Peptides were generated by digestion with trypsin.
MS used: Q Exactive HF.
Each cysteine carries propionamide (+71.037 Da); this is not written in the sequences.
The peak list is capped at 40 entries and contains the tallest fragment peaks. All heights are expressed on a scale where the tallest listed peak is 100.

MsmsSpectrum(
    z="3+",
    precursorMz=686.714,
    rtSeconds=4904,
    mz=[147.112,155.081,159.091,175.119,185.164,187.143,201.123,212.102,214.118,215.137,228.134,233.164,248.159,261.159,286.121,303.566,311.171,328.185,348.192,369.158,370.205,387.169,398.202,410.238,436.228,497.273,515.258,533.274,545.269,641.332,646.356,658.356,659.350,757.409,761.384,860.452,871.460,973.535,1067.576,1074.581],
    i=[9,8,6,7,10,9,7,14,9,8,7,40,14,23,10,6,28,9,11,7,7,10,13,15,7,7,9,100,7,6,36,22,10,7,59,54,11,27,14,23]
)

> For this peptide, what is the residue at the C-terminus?
Lysine [K].

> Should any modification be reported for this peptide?
Modifications to report: none.

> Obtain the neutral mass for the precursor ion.
The neutral mass is 2057.120 Da, from (m/z − 1.00728) × 3.

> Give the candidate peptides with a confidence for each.
IFSPNVVNLTLVDLPGMTK, 99%

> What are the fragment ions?
147.11,y1
155.08,int. PG
187.14,int. LT-CO
212.10,int. PN
214.12,int. NV
215.14,int. LT
228.13,int. NL
233.16,a2
248.16,y2
261.16,b2
286.12,int. PGM
311.17,int. PNV
328.19,int. LVD
348.19,b3
387.17,int. PGMT
398.20,int. SPNV
410.24,int. PNVV
515.26,y5-H2O
533.27,y5
641.33,b6-NH3
646.36,y6
658.36,b6
761.38,y7
860.45,y8
871.46,b8
973.54,y9
1067.58,b10-H2O
1074.58,y10

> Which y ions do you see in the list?
y1, y2, y5, y6, y7, y8, y9 and y10.